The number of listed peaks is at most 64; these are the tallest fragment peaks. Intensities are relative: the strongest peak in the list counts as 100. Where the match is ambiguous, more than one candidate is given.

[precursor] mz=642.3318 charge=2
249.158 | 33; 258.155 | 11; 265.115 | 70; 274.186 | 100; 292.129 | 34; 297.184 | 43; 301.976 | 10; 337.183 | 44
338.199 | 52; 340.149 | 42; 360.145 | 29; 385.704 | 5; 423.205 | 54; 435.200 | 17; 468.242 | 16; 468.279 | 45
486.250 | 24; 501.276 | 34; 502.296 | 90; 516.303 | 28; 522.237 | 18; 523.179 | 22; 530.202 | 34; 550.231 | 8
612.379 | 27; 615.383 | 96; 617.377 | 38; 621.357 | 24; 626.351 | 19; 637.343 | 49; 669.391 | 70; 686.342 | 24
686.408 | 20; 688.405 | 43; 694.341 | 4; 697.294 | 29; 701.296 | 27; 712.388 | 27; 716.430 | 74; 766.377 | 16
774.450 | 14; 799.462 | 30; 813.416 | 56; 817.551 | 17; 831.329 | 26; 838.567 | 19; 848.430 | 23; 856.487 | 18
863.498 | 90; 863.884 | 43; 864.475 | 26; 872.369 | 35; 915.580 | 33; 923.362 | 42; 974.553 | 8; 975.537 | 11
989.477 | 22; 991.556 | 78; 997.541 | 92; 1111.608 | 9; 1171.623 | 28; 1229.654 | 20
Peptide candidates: {"EYQFTILDVR": "almost certain, 99%"}
Molecular formula: C59H90N14O18
Calculated mass: 1282.6558 Da
Precursor mass error: -5.2 ppm
Share of listed intensity explained: 28%
Cleavages seen: 6 of 9
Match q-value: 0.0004
From protein: Holocytochrome c-type synthase (Hccs, P53702)
Location: 241-250
Protein's organism: Mus musculus
Neutral mass: 1282.649 Da
Residues whose order the peaks leave open: E1-Y2, L7-D8, V9-R10
Ion assignments: y2 = 274.19 | y5 = 615.38 | y7 = 863.50 | y4 = 502.30 | y8 = 991.56 | y6 = 716.43 | a2 = 265.12 | b4-H2O = 550.23

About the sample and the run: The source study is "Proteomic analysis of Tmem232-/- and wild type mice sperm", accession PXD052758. organism=Mus musculus. Sample details: material: sperm from caudal epididymis; time: 8 weeks old; multiplexed genotypes: Tmem232 knockout and wild type. Enzyme used for proteolysis: trypsin. Spectrometer: timsTOF Pro. These are deconvoluted peaks, so an ion of higher charge, the precursor included, can appear at its 1+ m/z.